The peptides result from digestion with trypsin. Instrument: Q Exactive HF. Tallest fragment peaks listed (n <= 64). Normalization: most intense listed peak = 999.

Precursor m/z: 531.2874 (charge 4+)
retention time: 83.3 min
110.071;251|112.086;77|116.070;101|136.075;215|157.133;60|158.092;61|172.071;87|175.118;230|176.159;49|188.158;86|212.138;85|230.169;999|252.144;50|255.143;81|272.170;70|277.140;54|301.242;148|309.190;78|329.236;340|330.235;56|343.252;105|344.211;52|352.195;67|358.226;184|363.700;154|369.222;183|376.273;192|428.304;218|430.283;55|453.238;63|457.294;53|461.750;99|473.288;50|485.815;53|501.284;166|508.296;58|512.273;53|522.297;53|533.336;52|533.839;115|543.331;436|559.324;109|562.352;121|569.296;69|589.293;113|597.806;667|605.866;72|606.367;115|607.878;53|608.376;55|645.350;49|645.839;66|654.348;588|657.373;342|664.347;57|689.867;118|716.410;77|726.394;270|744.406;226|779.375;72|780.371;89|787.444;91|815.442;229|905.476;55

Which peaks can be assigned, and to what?
175.12  y(1)
272.17  y(2)
369.22  y(3)
461.75  y(7)^2
512.27  y(8)^2
569.30  y(9)^2
597.81  y(10)^2
654.35  y(11)^2
689.87  y(12)^2
329.24  b(1)
428.30  b(2)
543.33  b(3)
657.37  b(4)
744.41  b(5)
815.44  b(6)
158.09  y(1)-17
255.14  y(2)-17
352.20  y(3)-17
508.30  y(4)-17
645.35  y(5)-17
905.48  y(7)-17
453.24  y(7)-17^2
589.29  y(10)-17^2
645.84  y(11)-17^2
726.39  b(5)-18
301.24  a(1)
716.41  a(5)
787.44  a(6)
172.07  int. GN
110.07  Imm-H
112.09  Imm-R-17
136.08  Imm-Y
230.17  whole tag

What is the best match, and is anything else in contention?
[TMT6plex]-VVDNSALGNTPYHRPPR (confident, 99%)

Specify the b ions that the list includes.
b1, b2, b3, b4, b5 and b6.

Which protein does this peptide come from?
Large ribosomal subunit protein uL14m (Mrpl14, Q7M0E7, Rattus norvegicus), residues 40 to 56.

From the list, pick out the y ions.
y1, y2, y3, y7, y8, y9, y10, y11 and y12.